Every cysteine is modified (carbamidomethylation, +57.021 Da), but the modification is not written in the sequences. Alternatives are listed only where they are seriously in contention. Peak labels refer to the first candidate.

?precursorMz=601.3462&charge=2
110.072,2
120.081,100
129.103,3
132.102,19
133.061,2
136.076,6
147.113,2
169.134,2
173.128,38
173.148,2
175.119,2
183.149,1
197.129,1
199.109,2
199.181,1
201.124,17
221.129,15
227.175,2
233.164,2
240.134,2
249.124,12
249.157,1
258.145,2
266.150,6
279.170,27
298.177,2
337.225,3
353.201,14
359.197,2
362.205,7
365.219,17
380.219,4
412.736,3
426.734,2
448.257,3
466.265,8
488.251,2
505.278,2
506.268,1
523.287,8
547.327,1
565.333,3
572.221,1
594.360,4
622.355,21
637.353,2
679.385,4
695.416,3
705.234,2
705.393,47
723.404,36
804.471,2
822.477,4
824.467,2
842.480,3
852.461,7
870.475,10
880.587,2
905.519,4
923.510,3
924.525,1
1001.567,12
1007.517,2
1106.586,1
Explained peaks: y1 +L = 132.102, y2 +F = 279.170, y3 +T = 380.219, y6 +TGV = 637.353, y10 = 1001.567, b2 +TV = 201.124, b3 +P = 298.177, b5 +PA = 466.265, b6 +V = 565.333, b8 +TG = 723.404, b9 +V = 822.477, y3-18 = 362.205, b5-18 = 448.257, b6-18 = 547.327, b8-18 = 705.393, a2 = 173.128, internal-VP-28 = 169.134, internal-VP = 197.129, internal-TF-28 = 221.129, internal-VTG-18 = 240.134, internal-TF = 249.124, internal-VTG = 258.145, internal-PPA = 266.150, internal-VPPA = 365.219, internal-PPAVTG = 523.287, imm(F) = 120.081
Leading candidate: TVPPAVTGVTFL, probability 98%
Backbone bonds with an ion: 8 of 11 | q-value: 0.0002 | Protein match: Fructose-bisphosphate aldolase A (Aldoa, P05064) | Protein's organism: Mus musculus | Peptide ends: one end was not made by the enzyme | Order taken from the database: T1-V2, P4-A5, T7-G8

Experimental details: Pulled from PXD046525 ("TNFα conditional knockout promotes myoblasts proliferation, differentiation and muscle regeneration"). The sample was taken from Mus musculus. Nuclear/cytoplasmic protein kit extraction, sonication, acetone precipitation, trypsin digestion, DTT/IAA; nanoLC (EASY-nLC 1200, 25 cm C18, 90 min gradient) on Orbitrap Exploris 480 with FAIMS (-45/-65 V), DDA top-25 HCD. Conditions of this sample: material: primary myoblasts; genotype: floxed control (Tnf flox); time: 2 days differentiation; extract: cytoplasmic protein fraction. The proteins underwent trypsin digestion. These are HCD spectra acquired on Orbitrap Exploris 480.